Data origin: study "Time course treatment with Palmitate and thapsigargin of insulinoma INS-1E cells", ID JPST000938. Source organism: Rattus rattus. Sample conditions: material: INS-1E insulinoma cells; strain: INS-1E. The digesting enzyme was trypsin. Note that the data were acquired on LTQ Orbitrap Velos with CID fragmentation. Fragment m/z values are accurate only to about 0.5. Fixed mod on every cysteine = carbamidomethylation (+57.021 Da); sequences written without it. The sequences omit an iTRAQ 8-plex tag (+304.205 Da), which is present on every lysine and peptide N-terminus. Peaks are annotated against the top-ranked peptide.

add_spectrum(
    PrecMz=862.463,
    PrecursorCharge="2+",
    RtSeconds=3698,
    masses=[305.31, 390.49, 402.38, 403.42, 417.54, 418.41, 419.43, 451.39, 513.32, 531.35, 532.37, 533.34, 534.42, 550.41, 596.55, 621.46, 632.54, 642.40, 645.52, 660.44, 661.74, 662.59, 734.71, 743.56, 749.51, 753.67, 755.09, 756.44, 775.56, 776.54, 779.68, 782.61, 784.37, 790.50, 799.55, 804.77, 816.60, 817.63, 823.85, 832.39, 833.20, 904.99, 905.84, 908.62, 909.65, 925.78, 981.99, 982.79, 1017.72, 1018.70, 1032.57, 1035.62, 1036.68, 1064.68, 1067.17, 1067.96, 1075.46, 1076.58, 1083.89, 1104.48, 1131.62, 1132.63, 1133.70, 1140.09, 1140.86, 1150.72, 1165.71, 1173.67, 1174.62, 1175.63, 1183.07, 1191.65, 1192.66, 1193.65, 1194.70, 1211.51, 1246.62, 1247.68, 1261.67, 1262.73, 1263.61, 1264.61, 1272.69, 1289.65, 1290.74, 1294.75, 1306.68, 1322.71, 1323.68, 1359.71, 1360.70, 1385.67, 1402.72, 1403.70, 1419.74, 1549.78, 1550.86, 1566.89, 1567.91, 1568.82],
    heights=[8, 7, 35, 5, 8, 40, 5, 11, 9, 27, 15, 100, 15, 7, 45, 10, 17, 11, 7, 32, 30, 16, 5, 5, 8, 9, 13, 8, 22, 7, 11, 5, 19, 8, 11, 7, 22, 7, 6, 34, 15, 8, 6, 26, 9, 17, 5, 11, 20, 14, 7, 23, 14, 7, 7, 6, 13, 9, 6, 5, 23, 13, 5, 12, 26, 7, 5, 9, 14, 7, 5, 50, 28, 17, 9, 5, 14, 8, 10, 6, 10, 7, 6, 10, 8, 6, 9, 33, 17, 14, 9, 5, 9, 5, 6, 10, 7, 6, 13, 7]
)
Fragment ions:
a1	390.49
y4	402.38
y4 M+1	403.42
b1	418.41
b1 M+1	419.43
y5-H2O	513.32
y5	531.35
b2	533.34
b2 M+1	534.42
y10++	596.55
b3	632.54
y6-H2O	642.40
y6	660.44
b4	779.68
y7-NH3	799.55
y7	816.60
y7 M+1	817.63
b5	908.62
b5 M+1	909.65
b6	1064.68
a7	1165.71
y10-H2O	1173.67
y10-NH3	1174.62
y10	1191.65
y10 M+1	1192.66
y11-NH3	1289.65
y11-NH3 M+1	1290.74
a8	1294.75
y11	1306.68
b8	1322.71
b8 M+1	1323.68
b11	1549.78
b11 M+1	1550.86
Best candidate: IDVFEREEIGGR, probability 99%
Mods: only the fixed ones
Bond coverage: 9 of 11
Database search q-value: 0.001
From protein: Prenylcysteine oxidase 1 (Pcyox1, Q99ML5)
Residues: 63-74
Measured neutral mass: 1722.911 Da
Order not shown by the fragments: I9-G11